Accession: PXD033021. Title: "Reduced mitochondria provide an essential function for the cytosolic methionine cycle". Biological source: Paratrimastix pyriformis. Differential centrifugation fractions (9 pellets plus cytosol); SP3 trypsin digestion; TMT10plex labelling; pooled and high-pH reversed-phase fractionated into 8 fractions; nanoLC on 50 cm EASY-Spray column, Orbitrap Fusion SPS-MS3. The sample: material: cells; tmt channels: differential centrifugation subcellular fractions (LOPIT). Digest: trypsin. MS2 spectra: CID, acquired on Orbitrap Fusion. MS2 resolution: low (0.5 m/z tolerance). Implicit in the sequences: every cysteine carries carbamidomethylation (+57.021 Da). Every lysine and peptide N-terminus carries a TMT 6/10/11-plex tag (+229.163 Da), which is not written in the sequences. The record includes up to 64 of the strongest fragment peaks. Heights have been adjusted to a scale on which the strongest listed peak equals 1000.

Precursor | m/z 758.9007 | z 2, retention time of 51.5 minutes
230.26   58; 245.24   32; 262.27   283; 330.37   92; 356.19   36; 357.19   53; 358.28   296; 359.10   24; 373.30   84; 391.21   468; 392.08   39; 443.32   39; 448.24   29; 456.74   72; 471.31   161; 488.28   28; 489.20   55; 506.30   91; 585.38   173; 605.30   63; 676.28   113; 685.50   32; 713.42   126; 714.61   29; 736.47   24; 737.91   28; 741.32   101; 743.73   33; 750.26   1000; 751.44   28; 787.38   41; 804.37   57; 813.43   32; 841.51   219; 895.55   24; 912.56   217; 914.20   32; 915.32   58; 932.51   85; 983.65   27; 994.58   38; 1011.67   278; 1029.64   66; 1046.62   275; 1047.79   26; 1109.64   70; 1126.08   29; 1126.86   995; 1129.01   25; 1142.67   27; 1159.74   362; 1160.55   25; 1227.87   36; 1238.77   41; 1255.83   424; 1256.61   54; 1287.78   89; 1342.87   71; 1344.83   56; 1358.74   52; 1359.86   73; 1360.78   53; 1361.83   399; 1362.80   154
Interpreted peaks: 262.27 is y2, 391.21 is y3, 506.30 is y4, 605.30 is y5, 676.28 is y6, 804.37 is y7, 932.51 is y8, 1046.62 is y9, 1159.74 is y10, 358.28 is b1, 471.31 is b2, 585.38 is b3, 713.42 is b4, 841.51 is b5, 912.56 is b6, 1011.67 is b7, 1255.83 is b9, 1342.87 is b10, 245.24 is y2-NH3, 373.30 is y3-H2O, 488.28 is y4-H2O, 489.20 is y4-NH3, 787.38 is y7-NH3, 1142.67 is y10-NH3, 895.55 is b6-NH3, 994.58 is b7-NH3, 1109.64 is b8-NH3, 1238.77 is b9-NH3, 330.37 is a1, 443.32 is a2, 685.50 is a4, 983.65 is a7, 750.26 is p-H2O 2+, 359.10 is b1 isotope, 392.08 is y3 isotope, 714.61 is b4 isotope, 1047.79 is y9 isotope, 1160.55 is y10 isotope
ID: QLNQQAVDESR
ID confidence: 99%
Molecular formula: C59[13C]4H106N19[15N]O23 | Theoretical neutral mass: 1515.7844 Da | Precursor mass error: +1.6 ppm | Share of listed intensity explained: 68% | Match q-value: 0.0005 | From protein: E3 ubiquitin-protein ligase HERC2 (PAPYR_6903, A0ABQ8UH86) | Residues: 1766-1776 | Taxon: Paratrimastix pyriformis | Observed mass: 1515.787 Da | Order not fixed by the main ion series: none